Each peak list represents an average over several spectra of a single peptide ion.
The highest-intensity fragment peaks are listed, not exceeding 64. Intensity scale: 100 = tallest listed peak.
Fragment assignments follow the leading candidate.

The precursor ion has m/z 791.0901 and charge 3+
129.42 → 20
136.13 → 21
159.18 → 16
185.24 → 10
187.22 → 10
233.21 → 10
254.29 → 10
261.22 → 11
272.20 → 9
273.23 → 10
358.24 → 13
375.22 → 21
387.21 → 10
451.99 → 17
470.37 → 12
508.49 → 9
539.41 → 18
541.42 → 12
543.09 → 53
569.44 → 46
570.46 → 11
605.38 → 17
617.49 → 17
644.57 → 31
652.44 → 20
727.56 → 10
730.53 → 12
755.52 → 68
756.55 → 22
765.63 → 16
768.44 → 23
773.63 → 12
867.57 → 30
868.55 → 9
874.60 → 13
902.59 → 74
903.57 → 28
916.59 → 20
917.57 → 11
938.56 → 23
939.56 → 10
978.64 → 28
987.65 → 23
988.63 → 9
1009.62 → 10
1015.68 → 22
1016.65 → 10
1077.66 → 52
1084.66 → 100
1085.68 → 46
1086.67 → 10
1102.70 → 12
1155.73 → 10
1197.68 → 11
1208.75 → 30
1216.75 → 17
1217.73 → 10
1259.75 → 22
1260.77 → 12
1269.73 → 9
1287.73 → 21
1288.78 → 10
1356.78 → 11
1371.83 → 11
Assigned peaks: 617.49 [y5], 730.53 [y6], 916.59 [y8], 987.65 [y9], 1084.66 [y10], 543.09 [y10^2+], 1155.73 [y11], 1269.73 [y12], 1356.78 [y13], 470.37 [b4], 569.44 [b5], 755.52 [b6], 902.59 [b7], 451.99 [b7^2+], 1015.68 [b8], 508.49 [b8^2+], 1102.70 [b9], 1216.75 [b10], 1287.73 [b11], 644.57 [b11^2+], 1077.66 [b19^2+], 541.42 [a5], 874.60 [a7], 136.13 [immonium Y], 159.18 [immonium W], 570.46 [b5 13C], 756.55 [b6 13C], 903.57 [b7 13C], 917.57 [y8 13C], 988.63 [y9 13C], 1016.65 [b8 13C], 1085.68 [y10 13C], 1217.73 [b10 13C], 1288.78 [b11 13C]
First choice: REIAVWFLSNAPAGEIHYVAK
Match probability: 99%
Modifications: none
Formula: C111H167N29O29
Monoisotopic mass: 2370.2485 Da
Order not fixed by the main ion series: R1-A4, G14-E15, H17-V19, A20-K21

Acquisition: Organism of origin: Zea mays. Method used for fragmentation: HCD. Fragment tolerance: 0.5 m/z.